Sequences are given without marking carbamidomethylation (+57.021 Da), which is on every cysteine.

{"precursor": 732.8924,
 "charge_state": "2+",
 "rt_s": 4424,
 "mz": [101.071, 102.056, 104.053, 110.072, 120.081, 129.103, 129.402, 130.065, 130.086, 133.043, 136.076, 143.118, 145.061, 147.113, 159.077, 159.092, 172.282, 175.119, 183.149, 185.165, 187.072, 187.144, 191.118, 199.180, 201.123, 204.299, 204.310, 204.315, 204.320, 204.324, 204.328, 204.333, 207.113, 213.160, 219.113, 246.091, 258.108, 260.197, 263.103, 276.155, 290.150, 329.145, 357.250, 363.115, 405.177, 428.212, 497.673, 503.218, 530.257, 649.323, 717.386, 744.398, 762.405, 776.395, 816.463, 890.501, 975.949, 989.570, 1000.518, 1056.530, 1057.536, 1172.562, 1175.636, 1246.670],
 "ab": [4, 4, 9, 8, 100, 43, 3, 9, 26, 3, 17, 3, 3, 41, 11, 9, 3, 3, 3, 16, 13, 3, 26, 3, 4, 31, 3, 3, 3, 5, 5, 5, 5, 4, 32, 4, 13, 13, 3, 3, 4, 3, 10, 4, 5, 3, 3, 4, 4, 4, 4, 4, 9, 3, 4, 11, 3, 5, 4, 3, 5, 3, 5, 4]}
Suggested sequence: FAADAVKLEEMIK
P(correct): 0.99
PTMs: none
Theoretical neutral mass: 1463.7694 Da
Precursor neutral mass: 1463.770 Da
Residues the ladder does not order: F1-A2, E9-M11
Labelled peaks: [(147.113, "y1"), (260.197, "y2"), (649.323, "y5"), (762.405, "y6"), (890.501, "y7"), (989.570, "y8"), (1175.636, "y10"), (1246.670, "y11"), (219.113, "b2"), (290.150, "b3"), (405.177, "b4"), (816.463, "b8"), (129.103, "y1-H2O"), (130.086, "y1-NH3"), (744.398, "y6-H2O"), (1056.530, "b10-H2O"), (191.118, "a2"), (159.077, "internal AD-CO"), (187.072, "internal AD"), (258.108, "internal AAD"), (329.145, "internal AADA"), (503.218, "internal LEEM"), (102.056, "imm. E"), (104.053, "imm. M"), (120.081, "imm. F")]

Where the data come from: Proteolysis: trypsin. Spectrometer: Q Exactive.